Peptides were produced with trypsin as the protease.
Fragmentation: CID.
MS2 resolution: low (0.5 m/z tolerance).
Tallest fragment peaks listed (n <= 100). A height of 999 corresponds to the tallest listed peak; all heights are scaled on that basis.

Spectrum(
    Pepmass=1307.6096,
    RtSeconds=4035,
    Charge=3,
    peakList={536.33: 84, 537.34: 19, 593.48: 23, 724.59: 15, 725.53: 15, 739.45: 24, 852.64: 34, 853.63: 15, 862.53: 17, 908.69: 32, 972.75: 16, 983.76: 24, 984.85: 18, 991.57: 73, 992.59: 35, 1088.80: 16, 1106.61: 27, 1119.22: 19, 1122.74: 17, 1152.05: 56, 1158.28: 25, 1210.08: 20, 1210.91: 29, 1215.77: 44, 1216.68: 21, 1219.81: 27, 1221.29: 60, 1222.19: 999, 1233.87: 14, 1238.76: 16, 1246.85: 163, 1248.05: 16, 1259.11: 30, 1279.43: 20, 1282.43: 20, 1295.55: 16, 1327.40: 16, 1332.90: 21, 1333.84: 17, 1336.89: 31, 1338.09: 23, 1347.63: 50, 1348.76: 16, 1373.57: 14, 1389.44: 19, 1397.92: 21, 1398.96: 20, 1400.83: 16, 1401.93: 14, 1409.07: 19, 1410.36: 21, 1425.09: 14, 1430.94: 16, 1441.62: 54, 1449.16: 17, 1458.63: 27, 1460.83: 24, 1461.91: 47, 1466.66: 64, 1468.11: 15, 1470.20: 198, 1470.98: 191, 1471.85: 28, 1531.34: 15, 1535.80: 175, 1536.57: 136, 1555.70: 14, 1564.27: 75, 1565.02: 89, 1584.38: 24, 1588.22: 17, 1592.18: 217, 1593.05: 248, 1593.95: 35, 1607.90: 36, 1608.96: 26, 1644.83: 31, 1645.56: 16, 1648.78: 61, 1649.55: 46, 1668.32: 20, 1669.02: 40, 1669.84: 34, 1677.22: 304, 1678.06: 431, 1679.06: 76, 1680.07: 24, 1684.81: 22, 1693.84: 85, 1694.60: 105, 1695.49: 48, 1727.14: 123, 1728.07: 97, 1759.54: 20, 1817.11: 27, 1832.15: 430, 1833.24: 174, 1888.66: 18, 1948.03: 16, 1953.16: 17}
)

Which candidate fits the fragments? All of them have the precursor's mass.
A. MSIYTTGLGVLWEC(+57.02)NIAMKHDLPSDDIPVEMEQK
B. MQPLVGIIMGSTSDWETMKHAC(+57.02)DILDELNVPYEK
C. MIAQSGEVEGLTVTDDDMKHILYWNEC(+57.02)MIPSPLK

B. Matched b and y ions per candidate: 6 for A, 21 for B and 4 for C.

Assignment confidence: 99%
Marked peaks:
536.33: y4
991.57: y8
1106.61: y9
1219.81: y10
1332.90: y11
1607.90: y13
908.69: y15^2+
1397.92: y23^2+
1592.18: y27^2+
1677.22: y29^2+
739.45: b7
852.64: b8
983.76: b9
537.34: y4 13C
853.63: b8 13C
984.85: b9 13C
992.59: y8 13C
1333.84: y11 13C
1608.96: y13 13C